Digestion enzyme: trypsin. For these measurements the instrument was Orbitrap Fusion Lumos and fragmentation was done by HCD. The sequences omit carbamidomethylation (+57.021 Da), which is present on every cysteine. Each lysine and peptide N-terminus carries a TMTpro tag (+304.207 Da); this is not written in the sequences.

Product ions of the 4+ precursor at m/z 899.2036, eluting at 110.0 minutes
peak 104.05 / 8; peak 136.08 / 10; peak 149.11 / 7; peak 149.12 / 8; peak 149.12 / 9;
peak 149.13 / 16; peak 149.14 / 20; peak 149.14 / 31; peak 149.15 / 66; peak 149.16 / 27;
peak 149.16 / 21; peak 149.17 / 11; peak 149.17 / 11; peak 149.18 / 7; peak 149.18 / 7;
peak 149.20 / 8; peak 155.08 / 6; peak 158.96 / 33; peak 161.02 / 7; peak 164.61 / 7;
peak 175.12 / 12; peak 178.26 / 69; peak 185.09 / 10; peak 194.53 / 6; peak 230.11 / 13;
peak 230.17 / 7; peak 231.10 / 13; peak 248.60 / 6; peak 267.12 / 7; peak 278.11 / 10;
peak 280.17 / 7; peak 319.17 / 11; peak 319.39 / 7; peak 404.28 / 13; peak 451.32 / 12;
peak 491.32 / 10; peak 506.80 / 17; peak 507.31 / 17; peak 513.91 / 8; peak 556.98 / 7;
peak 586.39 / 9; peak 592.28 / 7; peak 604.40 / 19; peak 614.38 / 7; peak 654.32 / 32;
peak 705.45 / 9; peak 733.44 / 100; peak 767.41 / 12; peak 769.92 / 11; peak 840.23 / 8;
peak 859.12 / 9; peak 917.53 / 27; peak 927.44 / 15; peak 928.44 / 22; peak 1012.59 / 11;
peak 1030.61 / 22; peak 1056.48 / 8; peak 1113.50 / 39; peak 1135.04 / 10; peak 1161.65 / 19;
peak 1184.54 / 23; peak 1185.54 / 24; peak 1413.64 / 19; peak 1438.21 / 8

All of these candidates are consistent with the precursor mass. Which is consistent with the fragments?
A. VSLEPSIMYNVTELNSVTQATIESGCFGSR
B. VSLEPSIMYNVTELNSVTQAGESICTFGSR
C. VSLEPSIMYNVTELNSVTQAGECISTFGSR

Which one? C, VSLEPSIMYNVTELNSVTQAGECISTFGSR. Matched fragment ions of the b and y series: 12 for A, 14 for B and 16 for C.

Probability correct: 0.99
Assigned peaks:
imm M: 104.05
imm Y: 136.08
y1: 175.12
y3: 319.17
b1: 404.28
b2: 491.32
b3-H2O: 586.39
b3: 604.40
y6: 654.32
a4: 705.45
b4: 733.44
y7: 767.41
b6: 917.53
y8: 927.44
b7-H2O: 1012.59
b7: 1030.61
y9: 1056.48
y10: 1113.50
b8: 1161.65
y11: 1184.54
y11 isotope: 1185.54
y13: 1413.64